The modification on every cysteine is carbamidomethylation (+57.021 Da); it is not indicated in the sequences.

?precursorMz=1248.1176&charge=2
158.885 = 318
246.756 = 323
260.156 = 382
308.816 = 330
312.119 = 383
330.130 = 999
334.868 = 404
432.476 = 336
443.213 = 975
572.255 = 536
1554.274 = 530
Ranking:
- (fo)-ETAIELGYLTAEQFDEWVKPK (weak)
Observed mass: 2494.221 Da
Fragment assignments:
158.885 = 318 (?)
246.756 = 323 (?)
260.156 = 382 (?)
308.816 = 330 (?)
312.119 = 383 (b3-H2O)
330.130 = 999 (b3)
334.868 = 404 (?)
432.476 = 336 (?)
443.213 = 975 (b4)
572.255 = 536 (b5)
1554.274 = 530 (?)

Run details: The sample under study is from Homo sapiens. Recorded for this sample: strain: VCaP; material: prostate cancer cell line. The enzyme used for digestion was trypsin. Instrument: Q Exactive Plus, HCD.